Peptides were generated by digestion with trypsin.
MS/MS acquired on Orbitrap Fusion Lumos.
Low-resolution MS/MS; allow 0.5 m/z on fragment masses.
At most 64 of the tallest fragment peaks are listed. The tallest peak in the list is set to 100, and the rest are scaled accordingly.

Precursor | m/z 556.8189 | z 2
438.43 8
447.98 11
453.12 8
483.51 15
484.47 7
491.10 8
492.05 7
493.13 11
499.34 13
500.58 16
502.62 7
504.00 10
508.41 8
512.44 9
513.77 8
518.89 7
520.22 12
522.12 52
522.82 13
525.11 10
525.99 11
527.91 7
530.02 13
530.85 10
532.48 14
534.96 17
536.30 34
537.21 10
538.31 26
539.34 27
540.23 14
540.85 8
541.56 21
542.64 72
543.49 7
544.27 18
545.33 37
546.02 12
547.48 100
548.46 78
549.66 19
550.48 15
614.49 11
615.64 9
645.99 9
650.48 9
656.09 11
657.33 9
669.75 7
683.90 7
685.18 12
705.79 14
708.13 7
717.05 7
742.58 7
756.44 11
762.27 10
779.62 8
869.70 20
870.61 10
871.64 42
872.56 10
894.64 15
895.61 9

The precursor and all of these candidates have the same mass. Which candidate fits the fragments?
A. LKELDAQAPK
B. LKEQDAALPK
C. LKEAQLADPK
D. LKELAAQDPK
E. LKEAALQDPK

B, LKEQDAALPK.

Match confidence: 99%
Annotation: 499.34 (b(4) or y(5)) | 500.58 (y(9)^2+) | 547.48 (prec-18^2+) | 614.49 (y(6) or b(5)) | 742.58 (y(7)) | 756.44 (b(7)) | 869.70 (b(8)) | 870.61 (b(8) 13C) | 871.64 (y(8)) | 872.56 (y(8) 13C)